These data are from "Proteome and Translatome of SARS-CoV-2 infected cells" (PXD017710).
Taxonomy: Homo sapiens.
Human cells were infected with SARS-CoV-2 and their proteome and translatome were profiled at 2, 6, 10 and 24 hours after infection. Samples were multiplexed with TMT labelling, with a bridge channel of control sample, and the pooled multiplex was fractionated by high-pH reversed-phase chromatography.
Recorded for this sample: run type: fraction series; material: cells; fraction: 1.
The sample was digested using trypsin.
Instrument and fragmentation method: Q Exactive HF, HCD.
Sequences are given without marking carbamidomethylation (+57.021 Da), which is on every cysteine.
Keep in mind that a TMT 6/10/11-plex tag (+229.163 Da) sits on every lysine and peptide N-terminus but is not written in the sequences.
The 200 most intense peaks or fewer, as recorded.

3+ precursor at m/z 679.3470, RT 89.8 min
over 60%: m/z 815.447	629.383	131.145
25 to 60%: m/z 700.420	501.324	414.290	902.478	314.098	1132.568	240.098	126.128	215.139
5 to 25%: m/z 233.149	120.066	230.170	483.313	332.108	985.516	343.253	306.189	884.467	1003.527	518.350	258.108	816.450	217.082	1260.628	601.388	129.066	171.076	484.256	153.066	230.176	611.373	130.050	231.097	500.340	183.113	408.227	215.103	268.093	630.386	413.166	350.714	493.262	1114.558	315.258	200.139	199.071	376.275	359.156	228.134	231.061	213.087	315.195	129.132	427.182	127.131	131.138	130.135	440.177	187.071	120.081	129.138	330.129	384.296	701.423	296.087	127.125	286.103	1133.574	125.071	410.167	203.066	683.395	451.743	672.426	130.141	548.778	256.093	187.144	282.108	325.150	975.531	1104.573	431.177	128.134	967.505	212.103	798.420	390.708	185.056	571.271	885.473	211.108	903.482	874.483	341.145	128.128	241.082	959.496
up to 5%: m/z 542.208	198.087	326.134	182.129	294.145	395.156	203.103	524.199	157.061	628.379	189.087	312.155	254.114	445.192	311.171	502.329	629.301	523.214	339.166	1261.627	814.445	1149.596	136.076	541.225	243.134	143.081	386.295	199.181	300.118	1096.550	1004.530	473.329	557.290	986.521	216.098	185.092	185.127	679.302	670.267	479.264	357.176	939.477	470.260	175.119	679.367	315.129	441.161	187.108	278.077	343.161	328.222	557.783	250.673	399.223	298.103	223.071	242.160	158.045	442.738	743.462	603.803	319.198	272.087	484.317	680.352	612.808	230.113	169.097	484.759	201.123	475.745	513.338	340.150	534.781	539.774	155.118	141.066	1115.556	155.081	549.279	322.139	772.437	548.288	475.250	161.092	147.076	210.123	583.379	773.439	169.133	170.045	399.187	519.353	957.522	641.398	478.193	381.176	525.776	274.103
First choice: LASQADSTEQVDDTILT (high)
Elemental formula: C82[13C]4H143N20[15N]O35
Calculated mass: 2035.0160 Da
Precursor mass error: +1.6 ppm
Intensity explained: 67%
Backbone bonds with an ion: 12 of 16
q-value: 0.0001
Species: Homo sapiens
Observed mass: 2035.019 Da
Order not shown by the fragments: V11-I15
Ion assignments: 815.45: b6; 629.38: b4; 131.15: reporter ion; 700.42: b5; 501.32: b3; 414.29: b2; 902.48: b7; 314.10: DDT-H2O internal; 1132.57: b9; 240.10: EQ-H2O internal; 126.13: reporter ion; 215.14: y2-H2O; 233.15: y2; 120.07: y1; 230.17: tag ion; 483.31: b3-H2O; 332.11: DDT internal; 985.52: b8-H2O; 343.25: b1; 884.47: b7-H2O; 1003.53: b8; 258.11: EQ internal; 816.45: b6 13C; 217.08: DT internal; 1260.63: b10; 601.39: a4; 171.08: ST-H2O internal; 611.37: b4-H2O; 231.10: TE internal; 215.10: VD internal; 630.39: b4 13C; 1114.56: b9-H2O; 315.26: a1; 200.14: QV-CO internal; 199.07: DT-H2O internal; 359.16: TEQ internal; 228.13: QV internal; 231.06: DD internal; 213.09: TE-H2O internal; 129.13: reporter ion; 127.13: reporter ion; 131.14: reporter ion; 130.14: reporter ion; 187.07: AD internal; 129.14: reporter ion; 330.13: VDD internal; 701.42: b5 13C; 127.13: reporter ion; 1133.57: b9 13C; 203.07: DS internal; 683.40: b5-NH3; 672.43: a5; 130.14: reporter ion; 256.09: ADS-H2O internal; 975.53: a8; 1104.57: a9; 431.18: VDDT internal; 128.13: reporter ion; 798.42: b6-NH3; 185.06: DS-H2O internal; 885.47: b7-H2O 13C; 903.48: b7 13C; 874.48: a7; 341.15: TEQ-H2O internal; 128.13: reporter ion; 198.09: SQ-H2O internal; 203.10: TE-CO internal; 189.09: ST internal; 445.19: DDTI internal; 502.33: b3 13C; 339.17: EQV-H2O internal; 1261.63: b10 13C; 386.30: a2; 1004.53: b8 13C; 473.33: a3; 986.52: b8-H2O 13C; 216.10: SQ internal; 357.18: EQV internal; 315.13: QAD internal; 187.11: VD-CO internal; 343.16: QVD internal; 328.22: y3-H2O; 484.32: b3-H2O 13C; 230.11: EQ-CO internal; 1115.56: b9-H2O 13C; 161.09: ST-CO internal; 274.10: ADS internal